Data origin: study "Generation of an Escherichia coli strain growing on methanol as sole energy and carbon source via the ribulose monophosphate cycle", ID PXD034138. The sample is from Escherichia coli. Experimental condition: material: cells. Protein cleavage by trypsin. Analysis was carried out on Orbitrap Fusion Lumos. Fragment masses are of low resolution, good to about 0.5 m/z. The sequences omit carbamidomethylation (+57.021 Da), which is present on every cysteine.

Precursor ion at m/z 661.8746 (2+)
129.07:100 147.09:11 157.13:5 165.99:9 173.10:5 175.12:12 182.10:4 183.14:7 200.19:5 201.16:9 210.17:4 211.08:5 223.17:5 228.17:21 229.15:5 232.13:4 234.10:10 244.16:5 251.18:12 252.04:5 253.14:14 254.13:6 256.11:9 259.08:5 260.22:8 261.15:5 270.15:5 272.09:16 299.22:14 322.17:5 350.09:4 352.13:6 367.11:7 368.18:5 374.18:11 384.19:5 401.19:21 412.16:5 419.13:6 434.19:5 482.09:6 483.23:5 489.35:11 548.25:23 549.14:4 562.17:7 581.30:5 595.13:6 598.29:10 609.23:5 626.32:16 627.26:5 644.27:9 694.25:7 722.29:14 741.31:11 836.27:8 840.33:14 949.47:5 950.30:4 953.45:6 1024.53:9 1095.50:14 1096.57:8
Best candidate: VKAALVDHDNIK
Match probability: 0.99
Alternative assignments: none close
Modified residues: none | Theoretical neutral mass: 1321.7354 Da | Matched intensity: 51% | Source protein: Osmotically-inducible protein Y (osmY, P0AFH8) | Protein's organism: Escherichia coli | Measured neutral mass: 1321.735 Da
Ion assignments: 129.07 = y1-H2O, 548.25 = y10++, 228.17 = b2, 626.32 = y5, 299.22 = b3, 840.33 = y7, 1095.50 = y10, 147.09 = y1, 374.18 = y3, 741.31 = y6, 489.35 = y4, 1024.53 = y9, 1096.57 = y10 isotope, 260.22 = y2, 352.13 = b4-H2O, 953.45 = y8, 627.26 = y5 isotope, 609.23 = y5-NH3, 949.47 = b9, 200.19 = a2, 211.08 = b2-NH3, 210.17 = b2-H2O